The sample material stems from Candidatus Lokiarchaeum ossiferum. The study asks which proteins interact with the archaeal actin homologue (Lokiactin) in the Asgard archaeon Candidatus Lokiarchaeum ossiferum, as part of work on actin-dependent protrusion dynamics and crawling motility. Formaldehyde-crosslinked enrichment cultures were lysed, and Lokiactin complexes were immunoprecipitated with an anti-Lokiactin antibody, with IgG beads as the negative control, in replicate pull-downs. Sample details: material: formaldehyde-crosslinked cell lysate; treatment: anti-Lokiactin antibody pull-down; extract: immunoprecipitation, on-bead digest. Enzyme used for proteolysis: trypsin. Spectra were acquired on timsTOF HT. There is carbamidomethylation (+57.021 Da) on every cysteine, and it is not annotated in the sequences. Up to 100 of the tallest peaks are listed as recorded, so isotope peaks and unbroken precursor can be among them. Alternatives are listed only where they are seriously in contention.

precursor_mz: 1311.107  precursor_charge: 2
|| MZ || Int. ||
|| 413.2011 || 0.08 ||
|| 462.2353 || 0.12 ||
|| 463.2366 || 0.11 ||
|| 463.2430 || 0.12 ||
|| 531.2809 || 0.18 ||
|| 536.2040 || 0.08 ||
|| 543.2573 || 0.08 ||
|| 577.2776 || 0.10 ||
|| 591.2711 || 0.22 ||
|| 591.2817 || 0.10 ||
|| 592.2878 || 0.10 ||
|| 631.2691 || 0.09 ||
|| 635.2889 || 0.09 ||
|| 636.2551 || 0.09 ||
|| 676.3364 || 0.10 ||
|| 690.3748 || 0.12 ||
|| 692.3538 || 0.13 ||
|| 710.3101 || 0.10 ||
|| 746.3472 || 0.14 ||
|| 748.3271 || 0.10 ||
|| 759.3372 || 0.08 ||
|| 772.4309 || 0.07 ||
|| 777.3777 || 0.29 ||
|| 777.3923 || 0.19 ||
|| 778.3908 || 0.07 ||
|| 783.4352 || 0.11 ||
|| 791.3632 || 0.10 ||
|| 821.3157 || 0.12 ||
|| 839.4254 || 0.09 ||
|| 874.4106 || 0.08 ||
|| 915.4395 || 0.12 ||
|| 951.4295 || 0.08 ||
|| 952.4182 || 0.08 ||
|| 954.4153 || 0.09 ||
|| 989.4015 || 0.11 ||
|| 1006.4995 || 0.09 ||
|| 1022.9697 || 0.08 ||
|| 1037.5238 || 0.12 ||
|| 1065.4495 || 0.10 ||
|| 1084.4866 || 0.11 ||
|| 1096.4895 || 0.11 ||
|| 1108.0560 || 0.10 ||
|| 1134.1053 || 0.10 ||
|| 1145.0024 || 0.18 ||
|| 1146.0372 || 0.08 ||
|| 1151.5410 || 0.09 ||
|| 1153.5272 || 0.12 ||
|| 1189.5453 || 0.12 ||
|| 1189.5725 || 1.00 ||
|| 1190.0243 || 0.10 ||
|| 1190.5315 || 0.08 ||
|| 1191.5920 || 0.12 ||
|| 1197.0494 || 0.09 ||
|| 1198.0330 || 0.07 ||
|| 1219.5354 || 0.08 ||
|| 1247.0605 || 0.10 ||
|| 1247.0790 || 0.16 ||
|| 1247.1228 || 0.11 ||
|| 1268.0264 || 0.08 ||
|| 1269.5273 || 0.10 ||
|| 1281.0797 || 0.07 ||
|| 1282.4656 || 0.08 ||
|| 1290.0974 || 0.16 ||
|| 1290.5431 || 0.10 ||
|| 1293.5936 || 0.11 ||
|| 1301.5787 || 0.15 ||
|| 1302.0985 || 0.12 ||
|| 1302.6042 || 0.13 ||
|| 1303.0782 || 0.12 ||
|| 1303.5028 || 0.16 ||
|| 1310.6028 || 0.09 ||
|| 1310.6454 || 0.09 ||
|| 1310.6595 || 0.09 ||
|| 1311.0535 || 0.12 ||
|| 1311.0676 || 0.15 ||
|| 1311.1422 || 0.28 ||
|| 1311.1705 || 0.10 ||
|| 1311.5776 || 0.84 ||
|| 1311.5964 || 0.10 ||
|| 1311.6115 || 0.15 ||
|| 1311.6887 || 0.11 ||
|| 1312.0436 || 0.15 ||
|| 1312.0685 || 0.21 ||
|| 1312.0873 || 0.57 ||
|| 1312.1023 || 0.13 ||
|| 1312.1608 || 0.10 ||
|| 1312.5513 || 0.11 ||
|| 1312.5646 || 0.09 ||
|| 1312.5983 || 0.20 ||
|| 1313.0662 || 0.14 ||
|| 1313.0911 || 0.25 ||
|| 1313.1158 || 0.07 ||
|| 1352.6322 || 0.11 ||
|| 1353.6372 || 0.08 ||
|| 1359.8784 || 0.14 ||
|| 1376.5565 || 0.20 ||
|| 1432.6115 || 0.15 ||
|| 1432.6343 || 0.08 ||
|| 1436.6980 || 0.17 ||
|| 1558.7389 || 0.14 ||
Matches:
1. (carb)-SVSLTCM(ox)INGFYPSDISVEWEK - 0.35
2. something unlisted - 0.65
Precursor neutral mass: 2620.199 Da
Labelled peaks: internal PSDI at 413.2011, y3 at 462.2353, b5 at 531.2809, y4 at 591.2817, y6 at 777.3777, b8 at 951.4295, b9 at 1065.4495, y18 2+ at 1096.4895, y10 at 1189.5725, prec-H2O 2+ at 1302.0985, prec-H2O 2+ iso1 at 1302.6042, y11 at 1352.6322, y11 iso1 at 1353.6372, b12 at 1432.6343